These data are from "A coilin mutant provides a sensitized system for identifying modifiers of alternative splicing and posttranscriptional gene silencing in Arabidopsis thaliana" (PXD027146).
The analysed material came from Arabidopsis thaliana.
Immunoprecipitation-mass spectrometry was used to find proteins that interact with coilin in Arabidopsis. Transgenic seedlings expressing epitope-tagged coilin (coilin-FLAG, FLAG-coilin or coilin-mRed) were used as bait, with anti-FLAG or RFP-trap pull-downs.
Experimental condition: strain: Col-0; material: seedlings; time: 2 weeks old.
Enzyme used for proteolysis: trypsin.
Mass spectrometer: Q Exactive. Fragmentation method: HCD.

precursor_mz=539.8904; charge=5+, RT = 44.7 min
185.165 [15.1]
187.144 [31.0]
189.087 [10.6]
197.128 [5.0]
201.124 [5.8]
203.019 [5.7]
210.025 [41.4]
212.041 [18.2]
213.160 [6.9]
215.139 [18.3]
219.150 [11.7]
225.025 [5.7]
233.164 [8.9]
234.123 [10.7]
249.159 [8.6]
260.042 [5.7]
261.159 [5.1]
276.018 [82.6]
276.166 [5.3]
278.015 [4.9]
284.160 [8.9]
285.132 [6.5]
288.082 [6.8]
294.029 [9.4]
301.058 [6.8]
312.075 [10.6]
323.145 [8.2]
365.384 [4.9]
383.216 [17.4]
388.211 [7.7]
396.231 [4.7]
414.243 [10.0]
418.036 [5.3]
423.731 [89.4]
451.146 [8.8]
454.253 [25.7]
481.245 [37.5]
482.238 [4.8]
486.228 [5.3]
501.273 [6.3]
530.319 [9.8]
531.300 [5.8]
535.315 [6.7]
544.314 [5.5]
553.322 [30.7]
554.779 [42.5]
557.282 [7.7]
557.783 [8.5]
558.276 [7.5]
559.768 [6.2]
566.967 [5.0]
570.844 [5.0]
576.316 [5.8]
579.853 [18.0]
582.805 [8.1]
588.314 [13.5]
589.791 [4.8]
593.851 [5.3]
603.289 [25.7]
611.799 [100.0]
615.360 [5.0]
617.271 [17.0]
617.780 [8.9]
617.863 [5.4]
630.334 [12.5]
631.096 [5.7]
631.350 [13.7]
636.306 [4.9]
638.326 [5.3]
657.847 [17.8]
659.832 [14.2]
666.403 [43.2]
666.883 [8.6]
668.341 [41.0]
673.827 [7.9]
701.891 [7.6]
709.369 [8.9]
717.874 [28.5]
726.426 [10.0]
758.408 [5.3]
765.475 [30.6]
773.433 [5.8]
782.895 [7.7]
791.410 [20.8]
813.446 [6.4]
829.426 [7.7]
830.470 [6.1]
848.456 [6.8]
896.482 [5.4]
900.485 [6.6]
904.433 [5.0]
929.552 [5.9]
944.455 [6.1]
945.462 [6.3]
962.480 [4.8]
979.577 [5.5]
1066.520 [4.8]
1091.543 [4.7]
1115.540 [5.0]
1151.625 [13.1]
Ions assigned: 276.17 -> y2 +TR, 388.21 -> y6^2, 423.73 -> y7^2 +A, 481.25 -> y8^2 +D, 554.78 -> y9^2 +F, 611.80 -> y10^2 +N, 668.34 -> y11^2 +I, 717.87 -> y12^2 +V, 791.41 -> y13^2 +F, 588.31 -> b6, 900.49 -> b9 +PSK, 501.27 -> b10^2 +T, 631.35 -> b12^2 +LF, 454.25 -> b13^3 +V, 630.33 -> y5-NH3, 829.43 -> y7-NH3, 944.46 -> y8-NH3, 603.29 -> y10-NH3^2, 659.83 -> y11-NH3^2, 709.37 -> y12-NH3^2, 782.90 -> y13-NH3^2, 414.24 -> internal SGLR, 945.46 -> y8-NH3 iso1
Best hit: SSSGLRPSKTLFVINFDAQNTRTR
P(correct): 0.99
PTMs: none
Chemical formula: C116H191N37O37
Backbone bonds with an ion: 12 of 23
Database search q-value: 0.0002
Measured neutral mass: 2694.416 Da
Probable co-eluting peptide: TSLYGDDVVIVAAHR (3+), giving 189.09 -> b2, 383.22 -> y3, 553.32 -> y5, 666.40 -> y6, 765.48 -> y7